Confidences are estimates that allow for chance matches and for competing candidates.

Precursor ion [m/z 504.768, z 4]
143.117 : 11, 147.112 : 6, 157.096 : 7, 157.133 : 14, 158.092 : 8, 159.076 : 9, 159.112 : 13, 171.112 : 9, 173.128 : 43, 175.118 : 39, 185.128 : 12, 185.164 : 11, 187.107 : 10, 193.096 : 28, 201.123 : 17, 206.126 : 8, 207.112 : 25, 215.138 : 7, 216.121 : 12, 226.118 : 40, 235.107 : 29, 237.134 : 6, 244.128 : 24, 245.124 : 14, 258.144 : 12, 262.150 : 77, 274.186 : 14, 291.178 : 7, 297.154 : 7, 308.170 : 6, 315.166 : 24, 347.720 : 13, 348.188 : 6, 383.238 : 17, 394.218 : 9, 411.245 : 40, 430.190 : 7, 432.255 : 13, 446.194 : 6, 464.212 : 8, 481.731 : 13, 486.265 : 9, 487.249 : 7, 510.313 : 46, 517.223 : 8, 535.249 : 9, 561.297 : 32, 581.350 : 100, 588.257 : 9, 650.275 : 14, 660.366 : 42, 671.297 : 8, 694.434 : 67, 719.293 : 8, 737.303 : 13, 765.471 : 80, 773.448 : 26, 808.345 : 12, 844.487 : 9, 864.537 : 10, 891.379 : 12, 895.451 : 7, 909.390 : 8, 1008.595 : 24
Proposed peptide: GYKDADSATVGSVALAVHVR
Estimated confidence: very strong, 99%
Monoisotopic mass: 2015.0436 Da | Bonds covered: 15 of 19 | Protein match: fructose-bisphosphate aldolase (Fba3, B7G4R3) | Residues: 73-92 | Observed mass: 2015.043 Da | Stretches of unproven order: G1-D4, G11-S12
What each peak is: y5 = 581.350, y7 = 765.471, y6 = 694.434, y4 = 510.313, internal-TV-CO = 173.128, y3 = 411.245, y1 = 175.118, a2 = 193.096, internal-KD = 244.128, internal-KDA = 315.166, y10 = 1008.595, y7++ = 383.238, internal-TV = 201.123, y2 = 274.186, internal-AL-CO = 157.133, b6 = 650.275, b7 = 737.303, internal-SV-CO = 159.112, y6++ = 347.720, b9-H2O = 891.379, internal-AL = 185.128, b8 = 808.345, internal-TVG = 258.144, internal-VA-CO = 143.117, y8 = 864.537, internal-SV = 187.107, internal-SA = 159.076, y3-NH3 = 394.218, internal-VA = 171.112, b5 = 535.249, y3++ = 206.126, y1-NH3 = 158.092, b7-H2O = 719.293, b9 = 909.390, b4 = 464.212, internal-KDAD = 430.190, y5++ = 291.178, internal-VG = 157.096, b9-H2O++ = 446.194, internal-VH = 237.134, internal-AVH = 308.170
Likely interfering peptide: YAIVEISGR, charge 2, m/z 504.28; its peaks: b2 = 235.107, b3 = 348.188, y4 = 432.255, y5 = 561.297, y6 = 660.366, y7 = 773.448, y8 = 844.487

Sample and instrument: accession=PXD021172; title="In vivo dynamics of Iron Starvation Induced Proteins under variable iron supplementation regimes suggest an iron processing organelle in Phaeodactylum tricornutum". Sample source (organism): Phaeodactylum tricornutum. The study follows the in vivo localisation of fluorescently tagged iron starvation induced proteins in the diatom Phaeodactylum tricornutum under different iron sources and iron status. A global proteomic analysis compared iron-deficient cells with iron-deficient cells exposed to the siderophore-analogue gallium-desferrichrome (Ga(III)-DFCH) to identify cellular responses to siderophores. Conditions of this sample: material: cells. Digestion enzyme: trypsin. The peptides were measured on Q Exactive Plus.